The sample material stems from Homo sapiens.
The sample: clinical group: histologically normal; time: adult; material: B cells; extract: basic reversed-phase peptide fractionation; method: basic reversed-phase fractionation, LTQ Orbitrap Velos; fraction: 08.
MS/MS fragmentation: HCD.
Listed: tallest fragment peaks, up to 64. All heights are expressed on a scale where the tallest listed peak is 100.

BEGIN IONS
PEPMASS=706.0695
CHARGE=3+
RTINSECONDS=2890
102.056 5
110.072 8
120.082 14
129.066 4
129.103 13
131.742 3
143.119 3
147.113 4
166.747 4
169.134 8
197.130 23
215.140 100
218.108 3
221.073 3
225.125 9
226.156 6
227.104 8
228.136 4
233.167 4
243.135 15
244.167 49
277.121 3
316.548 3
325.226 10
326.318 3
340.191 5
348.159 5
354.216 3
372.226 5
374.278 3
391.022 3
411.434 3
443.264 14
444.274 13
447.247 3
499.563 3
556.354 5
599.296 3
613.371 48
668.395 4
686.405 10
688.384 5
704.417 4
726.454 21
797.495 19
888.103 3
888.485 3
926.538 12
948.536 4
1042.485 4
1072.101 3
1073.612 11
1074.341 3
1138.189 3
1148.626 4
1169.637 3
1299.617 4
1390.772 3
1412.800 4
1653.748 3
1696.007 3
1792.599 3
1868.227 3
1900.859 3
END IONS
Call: ELPVKHPELFEALGIAQPK
Conf.: 0.99
Modified residues: none; Chemical formula: C99H158N24O27; Calculated mass: 2115.1728 Da; Precursor error: +6.5 ppm; Matched intensity: 79%; Bonds covered: 13 of 18; Protein: 26S proteasome regulatory subunit 8 (PSMC5, P62195); Observed mass: 2115.187 Da; Stretches of unproven order: E1-L2, V4-H6, P7-L9
Assignments: 102.06 (a1), 110.07 (imm H), 120.08 (imm F), 129.10 (y1-H2O), 147.11 (y1), 169.13 (internal PV-CO), 197.13 (internal PV), 215.14 (a2), 225.13 (b2-H2O), 226.16 (y2-H2O), 227.10 (internal PE), 243.14 (b2), 244.17 (y2), 277.12 (internal FE), 325.23 (internal PVK), 340.19 (b3), 348.16 (internal FEA), 354.22 (y3-H2O), 372.23 (y3), 443.26 (y4), 556.35 (y5), 613.37 (y6), 686.41 (b6-H2O), 688.38 (internal PVKHPE), 704.42 (b6), 726.45 (y7), 797.50 (y8), 926.54 (y9), 1073.61 (y10), 1412.80 (y13)